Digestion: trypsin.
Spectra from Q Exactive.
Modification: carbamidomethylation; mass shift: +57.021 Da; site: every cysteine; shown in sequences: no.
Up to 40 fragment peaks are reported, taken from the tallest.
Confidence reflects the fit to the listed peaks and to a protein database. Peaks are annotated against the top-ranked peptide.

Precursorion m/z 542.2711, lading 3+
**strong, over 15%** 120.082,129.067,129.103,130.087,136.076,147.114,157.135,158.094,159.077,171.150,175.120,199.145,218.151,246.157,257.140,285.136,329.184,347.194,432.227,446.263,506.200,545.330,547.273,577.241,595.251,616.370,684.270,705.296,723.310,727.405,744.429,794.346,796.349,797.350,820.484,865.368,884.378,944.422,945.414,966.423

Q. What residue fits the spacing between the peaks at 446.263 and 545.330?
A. Spacing 99.067 -> valine (V), residue mass 99.068.

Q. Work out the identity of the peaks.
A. 147.11: y1; 218.15: y2; 347.19: y3; 446.26: y4; 545.33: y5; 616.37: y6; 744.43: y7; 595.25: b5; 723.31: b6; 794.35: b7; 129.10: y1-H2O; 130.09: y1-NH3; 329.18: y3-H2O; 727.41: y7-NH3; 506.20: b4-H2O; 577.24: b5-H2O; 705.30: b6-H2O

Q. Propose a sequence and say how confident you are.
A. EQHEAQASQAVVEAK
Confidence: 0.99

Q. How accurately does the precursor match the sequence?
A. Since the calculated m/z is 542.2690, the error works out to +3.8 ppm.

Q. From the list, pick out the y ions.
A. y1, y2, y3, y4, y5, y6 and y7.

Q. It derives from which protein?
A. F20D22.10 protein (F20D22.10, O64494), residues 157 to 171; the same sequence is also encoded elsewhere (other genes: 2).

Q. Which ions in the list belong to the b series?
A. b5, b6 and b7.